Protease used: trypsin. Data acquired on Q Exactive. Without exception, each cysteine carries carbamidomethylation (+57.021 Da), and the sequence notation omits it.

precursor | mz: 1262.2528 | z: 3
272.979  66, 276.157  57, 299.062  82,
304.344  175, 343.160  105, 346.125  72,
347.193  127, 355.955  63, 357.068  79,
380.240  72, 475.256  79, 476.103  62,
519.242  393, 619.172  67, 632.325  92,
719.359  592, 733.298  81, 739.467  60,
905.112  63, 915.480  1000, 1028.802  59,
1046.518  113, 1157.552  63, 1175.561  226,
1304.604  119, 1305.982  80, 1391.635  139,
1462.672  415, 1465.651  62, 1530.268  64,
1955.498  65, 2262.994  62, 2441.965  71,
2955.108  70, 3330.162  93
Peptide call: FVIDLDDFQMWLNNTQNEVASEEMPVSLGDAEK
ID confidence: 0.90
PTMs: none
Elemental formula: C165H250N40O58S2
Calculated monoisotopic mass: 3783.7284 Da
Error: +2.2 ppm
Intensity explained: 71%
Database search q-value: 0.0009
Matched peaks: y9 915.480; y7 719.359; y14 1462.672; y5 519.242; y11 1175.561; y13 1391.635; y3 347.193; y12 1304.604; y10 1046.518; NEV internal 343.160; y6 632.325; b4 475.256; SEE internal 346.125; y11-H2O 1157.552; y2 276.157